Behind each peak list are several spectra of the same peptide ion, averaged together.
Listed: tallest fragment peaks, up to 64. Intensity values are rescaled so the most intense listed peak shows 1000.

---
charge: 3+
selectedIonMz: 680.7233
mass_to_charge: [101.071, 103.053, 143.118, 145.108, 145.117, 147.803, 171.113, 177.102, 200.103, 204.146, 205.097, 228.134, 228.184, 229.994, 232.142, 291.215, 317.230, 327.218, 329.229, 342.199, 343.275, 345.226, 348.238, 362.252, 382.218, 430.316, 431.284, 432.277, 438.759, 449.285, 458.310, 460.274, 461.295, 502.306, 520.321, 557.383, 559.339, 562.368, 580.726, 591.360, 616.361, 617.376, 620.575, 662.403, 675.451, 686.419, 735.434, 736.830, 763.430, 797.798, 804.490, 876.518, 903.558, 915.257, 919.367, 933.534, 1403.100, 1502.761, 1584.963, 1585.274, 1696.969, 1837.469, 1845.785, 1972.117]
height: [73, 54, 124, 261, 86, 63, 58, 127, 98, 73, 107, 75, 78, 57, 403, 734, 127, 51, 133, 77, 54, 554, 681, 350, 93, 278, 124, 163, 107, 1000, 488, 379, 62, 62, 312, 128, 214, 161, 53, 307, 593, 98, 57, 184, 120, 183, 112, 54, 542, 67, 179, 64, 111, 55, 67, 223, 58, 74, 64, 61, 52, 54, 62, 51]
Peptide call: [iTRAQ4plex]-LAMVGFLGFAVQAAATGK[iTRAQ4plex] (99%)
Theoretical neutral mass: 2039.1481 Da | Matched intensity: 57% | Backbone bonds with an ion: 13 of 17 | Protein: Chlorophyll a-b binding protein CP29.2, chloroplastic (LHCB4.2, Q9XF88) | Protein positions: 245-262
Fragment matches: 101.071 (imm. Q), 143.118 (internal LG-CO), 145.108 (tag ion), 171.113 (internal LG), 177.102 (internal GF-CO), 200.103 (internal QA), 205.097 (internal GF), 228.134 (internal VQ), 291.215 (y1), 329.229 (b2), 348.238 (y2), 432.277 (a3), 449.285 (y3), 460.274 (b3), 502.306 (y4-H2O), 520.321 (y4), 559.339 (b4), 591.360 (y5), 616.361 (b5), 662.403 (y6), 735.434 (a6), 763.430 (b6), 876.518 (b7), 933.534 (b8)

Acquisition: This sample is of Arabidopsis thaliana origin. The fragments were produced by HCD.